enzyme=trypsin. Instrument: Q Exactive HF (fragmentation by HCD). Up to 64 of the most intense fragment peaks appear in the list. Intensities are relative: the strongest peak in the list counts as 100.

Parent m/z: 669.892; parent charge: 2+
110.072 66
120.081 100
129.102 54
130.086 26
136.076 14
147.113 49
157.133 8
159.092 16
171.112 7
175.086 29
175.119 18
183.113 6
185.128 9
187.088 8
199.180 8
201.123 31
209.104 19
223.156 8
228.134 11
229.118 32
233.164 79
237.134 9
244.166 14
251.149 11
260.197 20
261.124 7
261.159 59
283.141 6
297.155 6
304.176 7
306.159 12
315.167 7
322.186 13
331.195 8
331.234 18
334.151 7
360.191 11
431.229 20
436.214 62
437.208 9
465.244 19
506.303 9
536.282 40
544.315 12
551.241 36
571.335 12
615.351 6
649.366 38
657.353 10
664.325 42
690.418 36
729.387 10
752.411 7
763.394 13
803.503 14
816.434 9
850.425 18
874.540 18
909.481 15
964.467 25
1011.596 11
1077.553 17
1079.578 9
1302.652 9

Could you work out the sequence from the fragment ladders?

A neutral mass of 1337.769 Da follows from the precursor at m/z 669.892 with charge 2+.

Here is the y series, read from the C-terminus and starting from water plus a proton (19.018):
y1 147.113: +128.095 = K
y2 260.197: +113.084 = L/I
y3 331.234: +71.037 = A
y(n) 690.418: +359.184 = unidentified residues
y(n) 803.503: +113.085 = L/I
y(n) 874.540: +71.037 = A
y(n) 1011.596: +137.056 = H
Whole peptide (MH+) minus the last y ion: 327.18 = unidentified residues

The b ladder begins at 1.007 (a proton) and is read from the N-terminus:
b2 229.118: +228.111 = a gap, perhaps D + L/I, or E + V, or M + P
b4 465.244: +236.126 = a gap, perhaps H + V
b5 536.282: +71.038 = A
b6 649.366: +113.084 = L/I
b8 909.481: +260.115 = a gap, perhaps L/I + M(+15.99), or P + Y
b10 1079.578: +170.097 = a gap, perhaps A + V, or G + L/I
Going from the last b ion to the whole peptide (MH+ minus water): 241.19 = a gap, perhaps K + L/I

Across the two ladders, b 229.118 to the complement of y 1011.596: 99.07 = V
Across the two ladders, b 909.481 to the complement of y 331.234: 99.07 = V

These singly charged ions give only part of the sequence: [228.111]VHAL[260.115]VALK. Any L could be I.

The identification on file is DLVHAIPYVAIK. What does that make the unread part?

228.111 Da is DL, whose residues add up to 228.111.
260.115 Da is PY, whose residues add up to 260.116.
Total: 1337.771 Da calculated, 1337.769 Da from the precursor.

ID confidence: 99%
Explained peaks: imm H (110.072) | y1-H2O (129.102) | y1-NH3 (130.086) | imm Y (136.076) | y1 (147.113) | a2 (201.123) | b2 (229.118) | y2 (260.197) | internal-HAI (322.186) | y3 (331.234) | internal-PYV (360.191) | internal-PYVA (431.229) | b4 (465.244) | y9²⁺ (506.303) | b5 (536.282) | internal-PYVAI (544.315) | b6 (649.366) | y6 (690.418) | y7 (803.503) | y8 (874.540) | b8 (909.481) | y9 (1011.596) | b10 (1079.578)